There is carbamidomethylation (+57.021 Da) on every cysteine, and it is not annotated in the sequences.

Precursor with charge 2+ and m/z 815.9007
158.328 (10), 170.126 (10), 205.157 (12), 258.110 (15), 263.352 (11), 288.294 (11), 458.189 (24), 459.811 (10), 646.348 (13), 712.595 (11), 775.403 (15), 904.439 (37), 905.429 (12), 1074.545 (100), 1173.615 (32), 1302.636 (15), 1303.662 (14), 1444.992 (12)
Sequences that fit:
* AEQEVGIEEGSDIVR, probability 0.90
Modifications: none
Formula: C67H111N19O28
Precursor error: +1.4 ppm
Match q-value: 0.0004
Taxon: Hypsibius exemplaris
Measured neutral mass: 1629.787 Da
Interpreted peaks: 1074.55 y10; 904.44 y8; 1173.62 y11; 458.19 b4; 775.40 y7; 258.11 internal EQ; 646.35 y6

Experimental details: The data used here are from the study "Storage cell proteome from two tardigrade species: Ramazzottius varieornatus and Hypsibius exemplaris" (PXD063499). The study covers Ramazzottius varieornatus and Hypsibius exemplaris. Experimental condition: material: storage cells; treatment: starved 48 h. The peptides come from proteins digested with trypsin. Instrument: Orbitrap Exploris 480, HCD.